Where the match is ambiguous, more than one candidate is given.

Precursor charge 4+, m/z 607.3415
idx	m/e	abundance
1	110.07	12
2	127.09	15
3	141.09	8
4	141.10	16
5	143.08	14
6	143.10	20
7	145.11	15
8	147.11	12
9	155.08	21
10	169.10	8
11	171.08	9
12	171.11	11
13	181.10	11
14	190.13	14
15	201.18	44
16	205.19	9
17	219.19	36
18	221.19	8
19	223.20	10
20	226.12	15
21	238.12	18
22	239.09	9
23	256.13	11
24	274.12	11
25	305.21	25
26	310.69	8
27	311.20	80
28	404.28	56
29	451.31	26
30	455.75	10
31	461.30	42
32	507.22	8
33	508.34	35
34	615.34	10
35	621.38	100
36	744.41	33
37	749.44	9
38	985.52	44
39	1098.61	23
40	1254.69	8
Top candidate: (+304.21)-VGP(+15.99)P(+15.99)GPSGIVGPAGPTGAP(+15.99)GK(+304.21)
ID confidence: moderate, 70%
Interpreted peaks:
m/z 451.31: y1 +K(+304.21)
m/z 508.34: y2 +G
m/z 621.38: y3 +P(+15.99)
m/z 311.20: y3 2+
m/z 749.44: y5 +GA
m/z 615.34: y11 2+
m/z 404.28: b1 +(+304.21)-V
m/z 461.30: b2 +G
m/z 744.41: b5 +P(+15.99)P(+15.99)G
m/z 985.52: b8 +PSG
m/z 1098.61: b9 +I
m/z 1254.69: b11 +VG
m/z 127.09: int GP-CO
m/z 141.10: int PA-CO
m/z 143.08: int GP(+15.99)-CO
m/z 155.08: int GP
m/z 169.10: int PA
m/z 171.08: int GP(+15.99)
m/z 171.11: int GI
m/z 226.12: int GPA
m/z 238.12: int GPT-H2O
m/z 256.13: int GPT
m/z 305.21: intact tag

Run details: The biological material was derived from Ctenopharyngodon idella. The proteins were cleaved with trypsin. Acquisition was done on Q Exactive.